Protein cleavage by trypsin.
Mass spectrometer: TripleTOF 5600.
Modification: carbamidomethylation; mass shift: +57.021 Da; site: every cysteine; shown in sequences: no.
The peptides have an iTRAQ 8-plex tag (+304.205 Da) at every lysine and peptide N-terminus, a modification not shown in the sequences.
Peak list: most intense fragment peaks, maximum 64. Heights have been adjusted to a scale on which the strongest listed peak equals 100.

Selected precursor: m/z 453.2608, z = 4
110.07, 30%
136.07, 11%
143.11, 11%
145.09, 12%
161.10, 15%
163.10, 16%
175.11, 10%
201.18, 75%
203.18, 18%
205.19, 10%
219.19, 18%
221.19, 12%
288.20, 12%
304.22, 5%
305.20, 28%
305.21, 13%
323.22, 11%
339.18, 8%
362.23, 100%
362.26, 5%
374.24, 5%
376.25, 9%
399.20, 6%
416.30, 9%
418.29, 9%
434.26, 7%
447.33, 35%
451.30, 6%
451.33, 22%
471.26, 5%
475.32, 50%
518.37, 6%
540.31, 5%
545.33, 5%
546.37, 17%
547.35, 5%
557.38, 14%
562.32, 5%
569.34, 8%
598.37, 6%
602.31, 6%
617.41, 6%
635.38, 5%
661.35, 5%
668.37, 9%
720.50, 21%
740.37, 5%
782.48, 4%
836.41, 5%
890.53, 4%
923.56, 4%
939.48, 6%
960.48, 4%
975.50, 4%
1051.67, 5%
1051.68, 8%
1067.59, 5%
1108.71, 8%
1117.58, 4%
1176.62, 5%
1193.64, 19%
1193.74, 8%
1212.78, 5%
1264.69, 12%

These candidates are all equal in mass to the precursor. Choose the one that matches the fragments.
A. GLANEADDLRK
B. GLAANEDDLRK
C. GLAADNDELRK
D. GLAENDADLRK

Pick B, GLAANEDDLRK. b and y ions with a match: 9 for A, 11 for B, 9 for C and 9 for D.

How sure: 99%
Fragment annotation: 304.22: y2 2+ | 362.23: b1 | 447.33: a2 | 451.33: y1 | 475.32: b2 | 518.37: a3 | 540.31: y6 2+ | 546.37: b3 | 668.37: y9 2+ | 720.50: y3 | 975.50: b7 | 1176.62: y7-NH3 | 1193.64: y7 | 1264.69: y8